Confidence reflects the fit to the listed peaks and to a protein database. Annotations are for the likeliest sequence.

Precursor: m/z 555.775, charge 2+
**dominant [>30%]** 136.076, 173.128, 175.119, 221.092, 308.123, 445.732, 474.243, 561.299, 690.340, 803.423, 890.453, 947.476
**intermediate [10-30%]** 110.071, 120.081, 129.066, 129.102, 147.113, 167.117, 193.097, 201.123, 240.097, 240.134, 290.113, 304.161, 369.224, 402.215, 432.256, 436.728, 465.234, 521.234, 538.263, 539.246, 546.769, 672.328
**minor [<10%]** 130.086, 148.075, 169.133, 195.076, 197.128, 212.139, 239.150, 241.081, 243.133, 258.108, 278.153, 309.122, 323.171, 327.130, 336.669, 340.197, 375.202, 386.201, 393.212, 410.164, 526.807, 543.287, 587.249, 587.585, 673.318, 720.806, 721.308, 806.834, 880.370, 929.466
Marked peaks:
m/z 175.12: y1 +R
m/z 304.16: y2 +E
m/z 432.26: y3 +K
m/z 561.30: y4 +E
m/z 690.34: y5 +E
m/z 803.42: y6 +L
m/z 402.22: y6^2+
m/z 890.45: y7 +S
m/z 445.73: y7^2+
m/z 947.48: y8 +G
m/z 474.24: y8^2+
m/z 221.09: b2 +YG
m/z 308.12: b3 +S
m/z 543.29: y4-18
m/z 672.33: y5-18
m/z 673.32: y5-17
m/z 336.67: y5-18^2+
m/z 393.21: y6-18^2+
m/z 436.73: y7-18^2+
m/z 929.47: y8-18
m/z 465.23: y8-18^2+
m/z 290.11: b3-18
m/z 193.10: a2
m/z 546.77: prec-18^2+
m/z 173.13: SL-28 internal
m/z 201.12: SL internal
m/z 243.13: LE internal
m/z 136.08: Y immonium
Call: YGSLEEKER
ID confidence: very strong
Next best: nothing close
Mods: none; Calculated mass: 1109.5353 Da; Share of listed intensity explained: 69%; Protein match: U4/U6 small nuclear ribonucleoprotein Prp4 (PRPF4, O43172); Protein positions: 32-40; Residues whose order the peaks leave open: none

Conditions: organism=Homo sapiens. The technique used to fragment the peptides was HCD.